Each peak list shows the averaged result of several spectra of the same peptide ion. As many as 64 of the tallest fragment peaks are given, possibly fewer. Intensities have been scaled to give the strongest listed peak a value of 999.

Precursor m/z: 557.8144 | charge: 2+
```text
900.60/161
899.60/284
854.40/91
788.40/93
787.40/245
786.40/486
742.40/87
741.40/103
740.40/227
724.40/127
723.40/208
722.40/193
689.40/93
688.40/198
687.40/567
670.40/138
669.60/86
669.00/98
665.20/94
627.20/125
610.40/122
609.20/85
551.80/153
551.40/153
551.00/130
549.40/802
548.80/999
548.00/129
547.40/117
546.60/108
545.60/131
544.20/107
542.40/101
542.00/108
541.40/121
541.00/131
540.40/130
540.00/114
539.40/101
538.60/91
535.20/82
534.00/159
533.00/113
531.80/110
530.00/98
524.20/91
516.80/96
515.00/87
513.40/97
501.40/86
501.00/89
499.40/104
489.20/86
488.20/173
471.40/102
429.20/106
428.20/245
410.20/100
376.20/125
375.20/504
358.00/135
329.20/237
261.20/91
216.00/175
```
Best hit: NTLVQAINNK
Estimated probability: 0.99
Matched intensity: 51%
Cleavages seen: 6 of 9
Order taken from the database: N1-T2, Q5-A6, N9-K10
Peak assignments: 548.80 precursor-18^2; 687.40 y6; 375.20 y3; 786.40 y7; 899.60 y8; 428.20 b4; 787.40 y7 iso1; 329.20 b3; 740.40 b7; 723.40 b7-17; 688.40 y6 iso1; 722.40 b7-18; 216.00 b2; 488.20 y4; 900.60 y8 iso1; 724.40 b7-17 iso1; 376.20 y3 iso1; 741.40 b7 iso1; 410.20 b4-18; 261.20 y2; 854.40 b8

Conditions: Sample origin: Danio rerio. Fragmentation type: CID. The fragment scans are low resolution (about ±0.5 m/z).